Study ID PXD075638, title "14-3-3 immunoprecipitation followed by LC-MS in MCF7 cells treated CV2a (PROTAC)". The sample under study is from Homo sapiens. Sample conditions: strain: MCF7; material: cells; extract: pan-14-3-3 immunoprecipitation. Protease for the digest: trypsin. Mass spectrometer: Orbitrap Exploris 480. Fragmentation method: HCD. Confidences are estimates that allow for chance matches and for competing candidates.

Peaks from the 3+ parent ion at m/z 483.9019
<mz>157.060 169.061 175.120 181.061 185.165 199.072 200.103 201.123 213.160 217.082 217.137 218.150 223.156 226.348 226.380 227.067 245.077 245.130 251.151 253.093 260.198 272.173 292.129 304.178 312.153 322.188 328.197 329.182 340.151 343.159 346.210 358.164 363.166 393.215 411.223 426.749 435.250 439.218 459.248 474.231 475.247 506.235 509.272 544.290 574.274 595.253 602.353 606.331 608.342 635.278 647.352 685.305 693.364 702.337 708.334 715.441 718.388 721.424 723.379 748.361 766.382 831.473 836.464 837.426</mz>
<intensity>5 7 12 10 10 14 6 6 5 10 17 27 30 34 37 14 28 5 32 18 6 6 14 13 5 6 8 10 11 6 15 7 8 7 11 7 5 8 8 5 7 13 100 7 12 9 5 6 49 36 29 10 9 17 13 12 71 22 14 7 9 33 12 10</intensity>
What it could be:
1. RDYAEIQDFHR	0.90
Modifications: none
Precursor error: +2.9 ppm
Matched intensity: 12%
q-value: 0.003
Precursor neutral mass: 1448.684 Da
Specificity: one end was not made by the enzyme
Stretches of unproven order: R1-A4, F9-H10
Assignments: b5 635.28, y5 702.34, b4 506.24, y4 574.27, y1 175.12, y5-NH3 685.31, y3 459.25, b6 748.36, y5-NH3++ 343.16